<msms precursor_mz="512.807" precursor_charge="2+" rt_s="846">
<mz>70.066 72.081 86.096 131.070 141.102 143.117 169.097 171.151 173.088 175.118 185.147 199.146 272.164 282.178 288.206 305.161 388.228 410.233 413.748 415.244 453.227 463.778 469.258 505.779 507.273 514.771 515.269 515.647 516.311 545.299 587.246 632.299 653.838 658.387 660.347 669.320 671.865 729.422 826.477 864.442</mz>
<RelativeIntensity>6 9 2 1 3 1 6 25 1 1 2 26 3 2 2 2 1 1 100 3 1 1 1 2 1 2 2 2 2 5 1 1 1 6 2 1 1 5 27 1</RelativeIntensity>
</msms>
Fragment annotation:
175.118 → y1+ +R
288.206 → y2+ +L
545.299 → y4+ +QE
658.387 → y5+ +L
729.422 → y6+ +A
826.477 → y7+ +P
413.748 → y7++
199.146 → b2+ +VV
171.151 → a2+
141.102 → internal PA-CO
169.097 → internal PA
70.066 → imm. P
72.081 → imm. V
86.096 → imm. L/I
Peptide call: VVPALQELR
How sure: near certain, 99%
Backbone bonds with an ion: 6 of 8 | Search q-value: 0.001 | Measured neutral mass: 1023.599 Da | Order not fixed by the main ion series: Q6-E7

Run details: The analysed material came from Pseudomonas putida KT2440. Recorded for this sample: strain: KT2440; material: cell pellet; time: 10 hours. The protease used was trypsin. The mass spectrometer was 6550 iFunnel Q-TOF LC/MS.